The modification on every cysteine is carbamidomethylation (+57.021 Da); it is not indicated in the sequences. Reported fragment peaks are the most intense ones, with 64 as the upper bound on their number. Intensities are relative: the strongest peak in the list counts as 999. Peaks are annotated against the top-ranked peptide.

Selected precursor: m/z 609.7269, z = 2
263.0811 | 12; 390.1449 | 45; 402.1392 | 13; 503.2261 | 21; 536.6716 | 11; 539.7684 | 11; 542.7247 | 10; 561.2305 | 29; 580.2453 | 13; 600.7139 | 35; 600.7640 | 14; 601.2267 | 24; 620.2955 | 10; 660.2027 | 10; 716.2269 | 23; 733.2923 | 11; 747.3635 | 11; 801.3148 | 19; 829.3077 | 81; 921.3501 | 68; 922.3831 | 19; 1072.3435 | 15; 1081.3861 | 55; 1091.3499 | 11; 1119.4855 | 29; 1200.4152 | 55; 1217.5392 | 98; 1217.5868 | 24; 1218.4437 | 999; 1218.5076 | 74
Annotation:
ion	m/z
precursor	1218.4437
b7	829.3077
y7	921.3501
y8	1081.3861
y2	390.1449
precursor-H2O²⁺	600.7139
b6	716.2269
y3	503.2261
a7	801.3148
b8	1072.3435
b8²⁺	536.6716
Best candidate: HCSNCGLY[Phospho]K
Confidence in the match: 99%
Explained intensity: 74% | Bonds covered: 5 of 8 | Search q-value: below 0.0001 | Measured neutral mass: 1217.439 Da

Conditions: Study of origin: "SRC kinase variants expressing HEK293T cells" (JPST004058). Derived from Homo sapiens. Experimental condition: strain: HEK293T; material: cell lysate; extract: TiO2 phosphopeptide enrichment. Protein digestion was performed with trypsin.